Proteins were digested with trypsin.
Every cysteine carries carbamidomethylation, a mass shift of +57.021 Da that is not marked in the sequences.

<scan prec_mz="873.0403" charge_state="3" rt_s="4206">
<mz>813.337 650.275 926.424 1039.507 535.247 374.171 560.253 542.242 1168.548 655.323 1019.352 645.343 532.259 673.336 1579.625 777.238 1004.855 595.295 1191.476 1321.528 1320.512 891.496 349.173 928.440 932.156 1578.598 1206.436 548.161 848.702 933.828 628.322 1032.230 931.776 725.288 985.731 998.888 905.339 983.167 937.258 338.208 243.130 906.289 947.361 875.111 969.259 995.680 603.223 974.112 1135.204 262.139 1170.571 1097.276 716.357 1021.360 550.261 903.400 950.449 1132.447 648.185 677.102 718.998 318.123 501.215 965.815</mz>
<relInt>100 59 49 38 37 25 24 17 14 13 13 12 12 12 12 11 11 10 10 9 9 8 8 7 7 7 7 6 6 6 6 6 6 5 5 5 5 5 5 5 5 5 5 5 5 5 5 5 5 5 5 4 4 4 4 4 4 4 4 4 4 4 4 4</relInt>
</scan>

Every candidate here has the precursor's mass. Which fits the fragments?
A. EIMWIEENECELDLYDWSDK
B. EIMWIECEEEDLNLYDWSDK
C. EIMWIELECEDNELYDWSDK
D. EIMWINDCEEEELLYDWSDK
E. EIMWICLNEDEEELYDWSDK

Option: D; peptide: EIMWINDCEEEELLYDWSDK.

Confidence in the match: confident, 99%
Assignments:
243.13,b2
262.14,y2
318.12,MW internal
349.17,y3
374.17,b3
501.22,EEEL internal
532.26,a4
535.25,y4
542.24,b4-18
548.16,CEEE internal
560.25,b4
645.34,a5
650.28,y5
655.32,b5-18
673.34,b5
813.34,y6
926.42,y7
1039.51,y8
1168.55,y9
1191.48,b9
1320.51,b10
1578.60,b12